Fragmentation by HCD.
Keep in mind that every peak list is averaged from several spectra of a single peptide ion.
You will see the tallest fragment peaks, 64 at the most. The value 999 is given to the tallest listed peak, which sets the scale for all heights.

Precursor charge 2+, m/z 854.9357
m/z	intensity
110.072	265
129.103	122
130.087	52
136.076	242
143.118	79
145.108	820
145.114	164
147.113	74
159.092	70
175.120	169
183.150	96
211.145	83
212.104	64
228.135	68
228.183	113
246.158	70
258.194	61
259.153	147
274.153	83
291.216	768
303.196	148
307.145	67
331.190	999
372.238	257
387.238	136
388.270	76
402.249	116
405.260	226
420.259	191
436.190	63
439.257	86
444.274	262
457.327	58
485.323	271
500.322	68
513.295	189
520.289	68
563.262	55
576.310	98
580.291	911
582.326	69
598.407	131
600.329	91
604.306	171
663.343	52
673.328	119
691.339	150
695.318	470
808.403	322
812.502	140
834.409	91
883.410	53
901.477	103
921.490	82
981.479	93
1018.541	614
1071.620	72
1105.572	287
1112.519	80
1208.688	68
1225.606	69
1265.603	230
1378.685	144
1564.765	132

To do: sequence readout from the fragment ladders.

Precursor m/z 854.9357 at 2+ works out to 1707.857 Da neutral mass.

y fragments, read from the C-terminus, starting with one water and one proton (19.018):
y1 291.216: +272.198 = K(+144.10)
y2 420.259: +129.043 = E
y? 580.291: +160.032 = perhaps C + G (order unknown)
y? 695.318: +115.027 = D
y? 808.403: +113.085 = L/I
y? 921.490: +113.087 = L/I
y? 1018.541: +97.051 = P
y? 1105.572: +87.031 = S
y? 1265.603: +160.031 = perhaps C + G (order unknown)
y? 1378.685: +113.082 = L/I
Gap from the last y ion to MH+: 330.18 = W with the terminal +144.10

Here is the b series, read from the N-terminus and starting from a proton (1.007):
b1 331.190: +330.183 = W with the terminal +144.10
b2 444.274: +113.084 = L/I
b? 604.306: +160.032 = perhaps C + G (order unknown)
b? 691.339: +87.033 = S
b? 901.477: +210.138 = perhaps L/I + P (order unknown)

Together the steps give [iTRAQ4plex]-WL[gap 160.032]SPLLD[gap 160.032]EK[iTRAQ4plex], with each open stretch written as its mass. L is written for L/I.

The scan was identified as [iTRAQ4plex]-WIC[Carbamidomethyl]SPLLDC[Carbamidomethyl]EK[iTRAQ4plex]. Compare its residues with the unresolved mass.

160.032: C[Carbamidomethyl], 160.031 by calculation
160.032: C[Carbamidomethyl], 160.031 by calculation
Total: 1707.857 Da calculated, 1707.857 Da from the precursor.

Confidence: 99%
Assigned peaks: b1 at 331.190 | y3 at 580.291 | tag ion at 145.108 | y1 at 291.216 | y7 at 1018.541 | y4 at 695.318 | y5 at 808.403 | y8 at 1105.572 | b2 at 444.274 | y9 at 1265.603 | y2 at 420.259 | b3 at 604.306 | b4 at 691.339 | a1 at 303.196 | y10 at 1378.685 | b4-H2O at 673.328 | y2-H2O at 402.249 | b6 at 901.477 | a3 at 576.310 | PL-CO internal at 183.150 | PLLD internal at 439.257 | PL internal at 211.145 | y6 at 921.490 | immonium W at 159.092 | y3-NH3 at 563.262 | a4 at 663.343